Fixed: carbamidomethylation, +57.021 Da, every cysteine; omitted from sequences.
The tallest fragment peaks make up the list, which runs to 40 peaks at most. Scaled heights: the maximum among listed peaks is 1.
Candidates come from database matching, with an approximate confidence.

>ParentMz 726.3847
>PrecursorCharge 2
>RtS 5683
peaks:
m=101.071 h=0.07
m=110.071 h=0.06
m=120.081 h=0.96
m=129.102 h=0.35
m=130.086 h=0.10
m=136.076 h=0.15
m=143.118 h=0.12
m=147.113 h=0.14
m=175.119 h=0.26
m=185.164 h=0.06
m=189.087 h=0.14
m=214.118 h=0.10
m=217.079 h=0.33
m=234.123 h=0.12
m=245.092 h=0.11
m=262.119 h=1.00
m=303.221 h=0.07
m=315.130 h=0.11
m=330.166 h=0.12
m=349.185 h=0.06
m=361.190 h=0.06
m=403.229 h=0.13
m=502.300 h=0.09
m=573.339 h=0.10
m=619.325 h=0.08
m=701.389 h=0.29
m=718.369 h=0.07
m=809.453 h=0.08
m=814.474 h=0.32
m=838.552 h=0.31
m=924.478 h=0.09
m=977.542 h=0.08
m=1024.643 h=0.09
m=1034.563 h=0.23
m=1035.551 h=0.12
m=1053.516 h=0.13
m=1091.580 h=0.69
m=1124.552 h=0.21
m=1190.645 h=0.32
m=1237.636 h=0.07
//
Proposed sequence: FNVGGYIQAVLDR
Confidence: 0.99
PTMs: none; Elemental formula: C66H102N18O19; Mass error: -1.4 ppm
Peak annotations:
y1 +R: 175.119
y3 +LD: 403.229
y4 +V: 502.300
y5 +A: 573.339
y6 +Q: 701.389
y7 +I: 814.474
y8 +Y: 977.542
y9 +G: 1034.563
y10 +G: 1091.580
y11 +V: 1190.645
b2 +FN: 262.119
b3 +V: 361.190
b2-NH3: 245.092
a2: 234.123
int NV: 214.118
Imm-Q: 101.071
Imm-F: 120.081
Imm-Y: 136.076

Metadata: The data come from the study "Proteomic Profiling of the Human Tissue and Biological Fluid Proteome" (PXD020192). Sample source (organism): Homo sapiens. Conditions of this sample: material: medulla oblongata; clinical group: normal. Peptides were produced with trypsin as the protease. MS/MS on Q Exactive HF, fragmentation by HCD.